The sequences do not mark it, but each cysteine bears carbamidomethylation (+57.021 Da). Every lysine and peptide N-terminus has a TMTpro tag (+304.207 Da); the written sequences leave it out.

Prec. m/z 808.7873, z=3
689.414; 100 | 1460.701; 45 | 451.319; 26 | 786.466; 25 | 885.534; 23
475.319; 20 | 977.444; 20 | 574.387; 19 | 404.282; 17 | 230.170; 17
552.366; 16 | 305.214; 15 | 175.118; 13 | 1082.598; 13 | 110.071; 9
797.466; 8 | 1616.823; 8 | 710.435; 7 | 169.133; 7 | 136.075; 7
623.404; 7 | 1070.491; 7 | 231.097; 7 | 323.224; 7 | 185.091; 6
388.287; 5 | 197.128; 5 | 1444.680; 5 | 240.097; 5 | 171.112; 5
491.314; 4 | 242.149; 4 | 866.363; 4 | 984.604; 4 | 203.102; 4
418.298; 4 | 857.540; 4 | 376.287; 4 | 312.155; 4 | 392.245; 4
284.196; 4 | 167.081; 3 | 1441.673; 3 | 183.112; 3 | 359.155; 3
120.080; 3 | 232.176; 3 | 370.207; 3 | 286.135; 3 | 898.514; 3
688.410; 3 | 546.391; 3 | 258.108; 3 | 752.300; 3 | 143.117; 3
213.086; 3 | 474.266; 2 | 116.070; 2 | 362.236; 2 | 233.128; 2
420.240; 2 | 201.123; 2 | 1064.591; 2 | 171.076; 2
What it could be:
1. VAVDPVVTEQPSTSSATK	0.99
Modified residues: only the fixed ones | Precursor error: -0.2 ppm | Cleavages seen: 14 of 17 | Organism: Mus musculus | Precursor neutral mass: 2423.340 Da
Assigned peaks:
  143.12 internal-AV-CO
  167.08 internal-PS-H2O
  169.13 internal-PV-CO
  171.11 internal-AV
  183.11 internal-VT-H2O
  185.09 internal-PS
  197.13 internal-PV
  201.12 internal-VT
  203.10 internal-TE-CO
  213.09 internal-DP
  231.10 internal-TE
  240.10 internal-EQ-H2O
  258.11 internal-EQ
  305.21 cleaved tag
  312.16 internal-VDP
  359.16 internal-TEQ
  376.29 a1
  404.28 b1
  451.32 y1
  475.32 b2
  546.39 a3
  552.37 y2
  574.39 b3
  623.40 y3
  689.41 b4
  710.44 y4
  786.47 b5
  797.47 y5
  857.54 a6
  885.53 b6
  898.51 y6
  984.60 b7
  1064.59 y8-H2O
  1082.60 y8

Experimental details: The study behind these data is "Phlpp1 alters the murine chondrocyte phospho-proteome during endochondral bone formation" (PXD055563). The analysed material came from Mus musculus. Conditions of this sample: material: chondrocytes; extract: total protein (unenriched); fraction: 01. Peptides were produced with trypsin as the protease. Instrument | Orbitrap Fusion Lumos.